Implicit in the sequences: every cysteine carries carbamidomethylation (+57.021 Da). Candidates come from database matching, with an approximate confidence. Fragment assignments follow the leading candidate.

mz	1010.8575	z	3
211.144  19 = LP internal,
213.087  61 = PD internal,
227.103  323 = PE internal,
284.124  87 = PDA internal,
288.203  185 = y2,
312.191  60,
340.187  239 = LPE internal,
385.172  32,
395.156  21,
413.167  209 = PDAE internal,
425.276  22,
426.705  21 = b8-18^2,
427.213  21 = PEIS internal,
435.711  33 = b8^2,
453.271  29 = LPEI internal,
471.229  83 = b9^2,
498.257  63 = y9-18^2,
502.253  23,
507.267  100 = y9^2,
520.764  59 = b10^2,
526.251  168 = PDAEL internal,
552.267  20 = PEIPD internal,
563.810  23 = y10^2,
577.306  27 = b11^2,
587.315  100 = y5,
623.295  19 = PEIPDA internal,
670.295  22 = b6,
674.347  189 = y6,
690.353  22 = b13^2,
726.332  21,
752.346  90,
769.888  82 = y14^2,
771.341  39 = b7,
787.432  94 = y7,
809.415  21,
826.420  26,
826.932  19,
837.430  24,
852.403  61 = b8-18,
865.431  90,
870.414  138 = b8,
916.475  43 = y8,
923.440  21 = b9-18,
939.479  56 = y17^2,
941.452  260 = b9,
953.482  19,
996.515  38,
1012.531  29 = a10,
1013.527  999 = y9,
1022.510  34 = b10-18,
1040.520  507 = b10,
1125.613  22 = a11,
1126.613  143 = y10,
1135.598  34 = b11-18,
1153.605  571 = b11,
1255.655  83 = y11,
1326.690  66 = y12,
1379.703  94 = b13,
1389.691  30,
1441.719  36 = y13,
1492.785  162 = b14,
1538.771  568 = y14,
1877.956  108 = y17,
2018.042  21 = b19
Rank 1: IHTSACTVAVLPEIPDAELPEISPSDLR
Estimated probability: 99%
Chemical formula: C132H216N34O45S
Precursor mass error: +4.2 ppm
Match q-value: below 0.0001
Organism: Photorhabdus laumondii
Neutral mass: 3029.551 Da
Residues the ladder does not order: I1-C6, P12-E13, P24-D26, L27-R28

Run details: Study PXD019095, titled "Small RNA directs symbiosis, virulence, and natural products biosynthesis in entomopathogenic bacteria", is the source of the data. The sample analysed here came from Photorhabdus laumondii. Cell pellets lysed in deoxycholate buffer, reduced with TCEP, alkylated with chloroacetamide, trypsin digested, desalted on C18 spin columns; nanoLC C18 30 min gradient on Q Exactive Plus, label-free quantification. Protease used: trypsin.